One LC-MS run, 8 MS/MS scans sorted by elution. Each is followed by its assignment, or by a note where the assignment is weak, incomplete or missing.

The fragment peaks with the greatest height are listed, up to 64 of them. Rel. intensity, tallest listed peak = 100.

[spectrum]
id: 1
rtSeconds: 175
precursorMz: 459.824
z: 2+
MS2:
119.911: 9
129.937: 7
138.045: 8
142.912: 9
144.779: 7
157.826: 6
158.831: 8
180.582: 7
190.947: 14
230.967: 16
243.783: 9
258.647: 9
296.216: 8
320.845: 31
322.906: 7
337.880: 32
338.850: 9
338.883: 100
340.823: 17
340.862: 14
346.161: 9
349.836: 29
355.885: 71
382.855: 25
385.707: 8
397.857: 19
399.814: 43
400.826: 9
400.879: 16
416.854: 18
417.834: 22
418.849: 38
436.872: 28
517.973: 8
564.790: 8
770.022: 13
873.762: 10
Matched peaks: no ion series assigned
Suggested sequence: none found

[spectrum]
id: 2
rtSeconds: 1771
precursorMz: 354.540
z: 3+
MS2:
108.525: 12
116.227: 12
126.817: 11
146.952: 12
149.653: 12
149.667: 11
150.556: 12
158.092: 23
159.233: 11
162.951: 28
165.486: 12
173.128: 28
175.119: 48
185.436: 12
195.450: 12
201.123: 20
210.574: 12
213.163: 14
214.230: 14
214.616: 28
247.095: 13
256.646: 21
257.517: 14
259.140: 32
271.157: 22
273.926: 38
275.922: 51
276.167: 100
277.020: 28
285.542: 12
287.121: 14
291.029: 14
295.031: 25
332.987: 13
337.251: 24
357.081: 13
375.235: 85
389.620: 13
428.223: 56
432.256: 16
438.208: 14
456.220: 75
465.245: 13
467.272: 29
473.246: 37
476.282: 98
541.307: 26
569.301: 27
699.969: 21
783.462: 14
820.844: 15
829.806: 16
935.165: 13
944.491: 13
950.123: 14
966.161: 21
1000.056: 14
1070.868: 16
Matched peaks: 175.12 (y1 +R) | 276.17 (y2 +T) | 375.24 (y3 +V) | 476.28 (y4 +T) | 473.25 (b4) | 158.09 (y1-NH3) | 259.14 (y2-NH3) | 456.22 (b4-NH3) | 569.30 (b5-NH3)
Suggested sequence: QSRTITVTR
Confidence in the match: very strong, 99%

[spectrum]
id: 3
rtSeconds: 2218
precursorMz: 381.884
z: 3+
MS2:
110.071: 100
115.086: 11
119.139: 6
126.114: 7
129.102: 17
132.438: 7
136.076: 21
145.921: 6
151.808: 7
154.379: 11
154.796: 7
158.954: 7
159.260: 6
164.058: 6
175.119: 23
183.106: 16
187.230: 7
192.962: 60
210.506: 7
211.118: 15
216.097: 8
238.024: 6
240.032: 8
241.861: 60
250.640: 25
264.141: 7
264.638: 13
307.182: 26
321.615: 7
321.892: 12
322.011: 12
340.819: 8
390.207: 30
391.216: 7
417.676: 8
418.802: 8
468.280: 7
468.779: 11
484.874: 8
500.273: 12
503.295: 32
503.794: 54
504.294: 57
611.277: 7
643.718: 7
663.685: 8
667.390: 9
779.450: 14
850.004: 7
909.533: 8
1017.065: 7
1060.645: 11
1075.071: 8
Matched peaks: 175.12 (y1 +R) | 390.21 (y3 +TN) | 503.30 (y4 +L) | 779.45 (y6 +YI) | 468.28 (y7++ +R) | 503.79 (y8++ +A) | 183.11 (b3++ +HAR) | 264.64 (b4++ +Y) | 504.29 (internal ARYI) | 110.07 (Imm-H) | 136.08 (Imm-Y)
Suggested sequence: HARYILTNR
Confidence in the match: very strong, 99%

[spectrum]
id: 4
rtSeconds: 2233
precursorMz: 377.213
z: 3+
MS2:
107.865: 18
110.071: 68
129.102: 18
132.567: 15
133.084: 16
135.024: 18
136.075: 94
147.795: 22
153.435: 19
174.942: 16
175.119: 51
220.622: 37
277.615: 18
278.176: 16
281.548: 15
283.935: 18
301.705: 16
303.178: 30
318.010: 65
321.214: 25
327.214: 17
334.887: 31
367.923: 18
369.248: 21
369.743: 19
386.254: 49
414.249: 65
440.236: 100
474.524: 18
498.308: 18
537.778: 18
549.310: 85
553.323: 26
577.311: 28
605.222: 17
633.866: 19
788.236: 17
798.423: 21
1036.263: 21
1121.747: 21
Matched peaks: 175.12 (y1 +R) | 303.18 (y2 +Q) | 440.24 (y3 +H) | 220.62 (y3++) | 553.32 (y4 +I) | 327.21 (b3 +RGL) | 414.25 (b4 +S) | 577.31 (b5 +Y) | 386.25 (a4) | 110.07 (Imm-H) | 136.08 (Imm-Y)
Suggested sequence: RGLSYIHQR
Confidence in the match: very strong, 99%

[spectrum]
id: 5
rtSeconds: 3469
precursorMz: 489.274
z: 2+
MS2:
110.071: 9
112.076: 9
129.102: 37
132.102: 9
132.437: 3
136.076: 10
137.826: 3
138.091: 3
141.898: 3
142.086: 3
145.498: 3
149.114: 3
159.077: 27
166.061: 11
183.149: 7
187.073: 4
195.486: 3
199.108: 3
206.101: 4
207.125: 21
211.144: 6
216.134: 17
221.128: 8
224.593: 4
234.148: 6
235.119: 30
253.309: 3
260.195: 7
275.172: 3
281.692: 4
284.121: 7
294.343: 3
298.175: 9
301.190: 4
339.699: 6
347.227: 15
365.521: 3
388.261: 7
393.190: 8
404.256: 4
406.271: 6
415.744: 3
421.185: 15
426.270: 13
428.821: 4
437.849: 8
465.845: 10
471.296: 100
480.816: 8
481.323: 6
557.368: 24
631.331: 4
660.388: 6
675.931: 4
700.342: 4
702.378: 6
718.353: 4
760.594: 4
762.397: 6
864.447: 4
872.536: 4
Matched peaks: 132.10 (y1 +I) | 260.20 (y2 +K) | 347.23 (y3 +S) | 557.37 (y5 +PL) | 187.07 (b2 +DA) | 284.12 (b3 +P) | 421.19 (b4 +H) | 631.33 (b6 +PL) | 718.35 (b7 +S) | 700.34 (b7-H2O) | 159.08 (a2) | 393.19 (a4) | 298.18 (internal PLS) | 426.27 (internal PLSK) | 660.39 (internal PHPLSK) | 110.07 (Imm-H)
Suggested sequence: DAPHPLSKI
Confidence in the match: very strong, 99%

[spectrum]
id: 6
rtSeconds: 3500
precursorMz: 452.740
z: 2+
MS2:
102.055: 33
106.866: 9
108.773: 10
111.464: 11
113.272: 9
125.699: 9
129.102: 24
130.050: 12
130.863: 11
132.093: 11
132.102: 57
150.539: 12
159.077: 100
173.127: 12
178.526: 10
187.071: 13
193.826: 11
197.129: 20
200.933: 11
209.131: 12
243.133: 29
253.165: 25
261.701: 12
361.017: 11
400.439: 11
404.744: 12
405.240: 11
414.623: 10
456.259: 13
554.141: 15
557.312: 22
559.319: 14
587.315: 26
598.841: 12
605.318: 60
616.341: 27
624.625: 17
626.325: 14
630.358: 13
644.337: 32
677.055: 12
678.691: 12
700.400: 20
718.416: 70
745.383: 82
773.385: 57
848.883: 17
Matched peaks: 132.10 (y1 +I) | 605.32 (y5) | 718.42 (y6 +I) | 187.07 (b2 +DA) | 456.26 (b4 +IR) | 557.31 (b5 +T) | 644.34 (b6 +S) | 773.39 (b7 +E) | 243.13 (y2-H2O) | 587.32 (y5-H2O) | 700.40 (y6-H2O) | 626.33 (b6-H2O) | 159.08 (a2) | 616.34 (a6) | 745.38 (a7) | 102.06 (Imm-E)
Suggested sequence: DAIRTSEI
Confidence in the match: strong, 95%

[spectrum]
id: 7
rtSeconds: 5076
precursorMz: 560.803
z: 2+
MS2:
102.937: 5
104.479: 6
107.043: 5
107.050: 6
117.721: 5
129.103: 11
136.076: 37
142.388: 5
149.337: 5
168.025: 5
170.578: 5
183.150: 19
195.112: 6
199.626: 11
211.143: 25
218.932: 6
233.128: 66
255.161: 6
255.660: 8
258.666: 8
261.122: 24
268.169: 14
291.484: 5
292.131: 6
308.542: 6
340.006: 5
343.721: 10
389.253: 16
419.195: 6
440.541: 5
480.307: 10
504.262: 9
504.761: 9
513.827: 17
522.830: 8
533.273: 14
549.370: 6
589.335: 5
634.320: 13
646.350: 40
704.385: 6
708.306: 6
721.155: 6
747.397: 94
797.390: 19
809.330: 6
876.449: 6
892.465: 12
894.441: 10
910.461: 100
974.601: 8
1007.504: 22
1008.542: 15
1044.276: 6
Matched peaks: 389.25 (y3 +TRI) | 589.34 (y5 +AE) | 646.35 (y6 +G) | 747.40 (y7 +T) | 910.46 (y8 +Y) | 1007.50 (y9 +P) | 504.26 (y9++) | 211.14 (b2 +LP) | 183.15 (a2) | 233.13 (internal PY-CO) | 261.12 (internal PY) | 136.08 (Imm-Y) | 504.76 (y9++ isotope)
Suggested sequence: LPYTGAETRI
Confidence in the match: very strong, 98%

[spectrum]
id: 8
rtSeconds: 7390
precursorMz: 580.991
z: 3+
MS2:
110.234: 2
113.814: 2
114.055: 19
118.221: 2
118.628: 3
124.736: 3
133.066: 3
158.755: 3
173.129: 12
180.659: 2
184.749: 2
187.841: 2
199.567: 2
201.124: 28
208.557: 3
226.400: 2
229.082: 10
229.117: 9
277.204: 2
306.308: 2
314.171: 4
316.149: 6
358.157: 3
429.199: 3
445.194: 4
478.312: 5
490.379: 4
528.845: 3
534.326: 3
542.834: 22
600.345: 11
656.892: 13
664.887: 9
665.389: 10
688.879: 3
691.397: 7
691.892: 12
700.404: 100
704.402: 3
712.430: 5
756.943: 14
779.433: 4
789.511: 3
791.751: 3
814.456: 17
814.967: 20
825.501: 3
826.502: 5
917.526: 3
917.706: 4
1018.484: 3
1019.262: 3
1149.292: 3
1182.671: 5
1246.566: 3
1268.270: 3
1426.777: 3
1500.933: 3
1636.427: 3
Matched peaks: 478.31 (y9++) | 542.83 (y10++ +E) | 600.35 (y11++ +D) | 656.89 (y12++ +L) | 700.40 (y13++ +S) | 756.94 (y14++ +I) | 814.46 (y15++ +D) | 114.06 (b1 +(+42.01)-A) | 229.08 (b2 +D) | 429.20 (b4 +IS) | 825.50 (y8-NH3) | 534.33 (y10-NH3++) | 691.40 (y13-H2O++) | 691.89 (y13-NH3++) | 314.17 (a3) | 173.13 (internal IS-CO) | 201.12 (internal IS) | 229.12 (internal DI) | 316.15 (internal DIS) | 445.19 (internal SLDE)
Suggested sequence: (+42.01)-ADISLDELIRKRGAAA
Confidence in the match: strong, 90%

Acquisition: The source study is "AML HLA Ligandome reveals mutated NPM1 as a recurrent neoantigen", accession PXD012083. Origin (species): Homo sapiens. Conditions of this sample: material: peripheral blood mononuclear cells; clinical group: acute myeloid leukemia; extract: HLA-bound peptides (immunoprecipitation). The workflow contained no protease digestion step. How were the ions fragmented? By HCD.